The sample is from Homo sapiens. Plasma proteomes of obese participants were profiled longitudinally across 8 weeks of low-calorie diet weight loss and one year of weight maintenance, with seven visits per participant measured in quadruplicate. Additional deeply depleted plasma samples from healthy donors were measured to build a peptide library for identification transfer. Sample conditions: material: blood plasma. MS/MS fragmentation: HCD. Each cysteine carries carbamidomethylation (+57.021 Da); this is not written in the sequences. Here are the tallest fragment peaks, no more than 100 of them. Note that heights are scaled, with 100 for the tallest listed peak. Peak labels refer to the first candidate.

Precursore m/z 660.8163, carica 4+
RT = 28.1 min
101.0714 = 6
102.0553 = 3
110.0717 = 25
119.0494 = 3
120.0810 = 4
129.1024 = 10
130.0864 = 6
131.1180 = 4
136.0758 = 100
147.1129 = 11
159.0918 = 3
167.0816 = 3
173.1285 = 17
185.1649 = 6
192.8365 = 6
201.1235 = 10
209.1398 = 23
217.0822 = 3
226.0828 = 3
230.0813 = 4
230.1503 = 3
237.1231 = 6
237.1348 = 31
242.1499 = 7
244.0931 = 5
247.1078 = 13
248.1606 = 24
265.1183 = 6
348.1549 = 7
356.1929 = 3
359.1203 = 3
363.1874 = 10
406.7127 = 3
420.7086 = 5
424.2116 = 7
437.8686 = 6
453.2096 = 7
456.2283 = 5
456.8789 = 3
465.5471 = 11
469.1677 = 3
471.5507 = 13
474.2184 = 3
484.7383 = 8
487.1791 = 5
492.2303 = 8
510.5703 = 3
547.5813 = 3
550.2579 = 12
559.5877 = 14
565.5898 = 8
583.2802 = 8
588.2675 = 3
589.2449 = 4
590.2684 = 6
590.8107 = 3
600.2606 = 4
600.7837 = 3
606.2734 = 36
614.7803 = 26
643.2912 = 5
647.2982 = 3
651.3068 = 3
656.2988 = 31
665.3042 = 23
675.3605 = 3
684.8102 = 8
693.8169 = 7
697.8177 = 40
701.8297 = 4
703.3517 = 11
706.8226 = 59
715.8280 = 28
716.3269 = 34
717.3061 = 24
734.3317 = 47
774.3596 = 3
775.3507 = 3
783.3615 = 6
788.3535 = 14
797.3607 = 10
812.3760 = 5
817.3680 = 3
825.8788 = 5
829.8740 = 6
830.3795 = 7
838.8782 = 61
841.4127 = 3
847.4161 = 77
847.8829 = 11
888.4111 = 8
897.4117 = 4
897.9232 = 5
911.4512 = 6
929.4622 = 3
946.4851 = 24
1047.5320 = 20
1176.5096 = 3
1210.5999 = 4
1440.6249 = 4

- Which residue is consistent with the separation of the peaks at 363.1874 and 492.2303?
  The spacing comes out at 129.0429. That corresponds to glutamate (E), residue mass 129.0426.

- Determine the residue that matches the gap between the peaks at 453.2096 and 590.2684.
  They sit 137.0588 apart, and that matches histidine (H) (residue mass 137.0589).

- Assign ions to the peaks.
  y1+ +K at 147.1129, y2+ +T at 248.1606, y3+ +D at 363.1874, y4+ +E at 492.2303, y5+ +N at 606.2734, y6+ +Q at 734.3317, y7+ +L at 847.4161, y7++ at 424.2116, y8+ +V at 946.4851, y9+ +T at 1047.5320, y10+ +Y at 1210.5999, b2+ +HV at 237.1348, b4+ +TD at 453.2096, b5+ +H at 590.2684, b6+ +I at 703.3517, b7++ +H at 420.7086, b8+ +A at 911.4512, b8++ at 456.2283, b9++ +G at 484.7383, b10++ +M at 550.2579, b11++ +E at 614.7803, b12++ +T at 665.3042, b13++ +T at 715.8280, b14++ +Y at 797.3607, b15++ +T at 847.8829, b15+++ at 565.5898, b16++ +V at 897.4117, y1-H2O+ at 129.1024, y1-NH3+ at 130.0864, y2-H2O+ at 230.1503, y4-H2O+ at 474.2184, y5-H2O+ at 588.2675, y5-NH3+ at 589.2449, y6-H2O+ at 716.3269, y6-NH3+ at 717.3061, y8-NH3+ at 929.4622, b13-H2O++ at 706.8226, b14-H2O++ at 788.3535, b15-H2O++ at 838.8782, b16-H2O++ at 888.4111, a2+ at 209.1398, a6+ at 675.3605, int(VT-CO) at 173.1285, int(VT) at 201.1235, int(TD) at 217.0822, int(NE-H2O) at 226.0828, int(TY-CO) at 237.1231, int(LQ) at 242.1499, int(NE) at 244.0931, int(TY-H2O) at 247.1078, int(TY) at 265.1183, int(LQN) at 356.1929, int(NED) at 359.1203, int(QNED) at 487.1791, imm. Q at 101.0714, imm. E at 102.0553, imm. H at 110.0717, imm. Y at 136.0758

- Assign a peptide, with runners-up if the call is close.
  HVTDHIHAGMETTYTVLQNEDTK, 99%

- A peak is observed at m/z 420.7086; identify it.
  m/z 420.7086 is labelled b7++, which refers to the first 7 residues (HVTDHIH), charge 2+.

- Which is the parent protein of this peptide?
  Ceruloplasmin (CP, P00450), residues 1041 to 1063.